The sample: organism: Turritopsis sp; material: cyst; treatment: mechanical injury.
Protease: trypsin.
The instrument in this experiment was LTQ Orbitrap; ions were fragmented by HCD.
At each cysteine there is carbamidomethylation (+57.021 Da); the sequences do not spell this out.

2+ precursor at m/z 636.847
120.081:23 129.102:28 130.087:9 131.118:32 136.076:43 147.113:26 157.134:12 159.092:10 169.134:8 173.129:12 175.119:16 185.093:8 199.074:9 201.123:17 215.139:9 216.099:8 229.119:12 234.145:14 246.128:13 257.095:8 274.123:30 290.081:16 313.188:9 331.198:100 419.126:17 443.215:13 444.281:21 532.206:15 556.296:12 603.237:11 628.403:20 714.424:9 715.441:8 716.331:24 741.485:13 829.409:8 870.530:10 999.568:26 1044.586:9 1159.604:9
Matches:
1. ICEEIAIIPSK (confidence 99%)
PTMs: only the fixed ones | Chemical formula: C56H97N13O18S | Share of listed intensity explained: 61% | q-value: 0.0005
Identified fragments: 331.20 -> y(3)+, 274.12 -> b(2)+, 129.10 -> y(1)-H2O+, 999.57 -> y(9)+, 147.11 -> y(1)+, 716.33 -> b(6)+, 444.28 -> y(4)+, 628.40 -> y(6)+, 419.13 -> internal-CEE, 290.08 -> internal-CE, 532.21 -> b(4)+, 234.15 -> y(2)+, 246.13 -> a(2)+, 443.22 -> internal-EEIA, 741.49 -> y(7)+, 870.53 -> y(8)+, 1159.60 -> y(10)+, 130.09 -> y(1)-NH3+, 313.19 -> y(3)-H2O+, 829.41 -> b(7)+, 185.09 -> internal-PS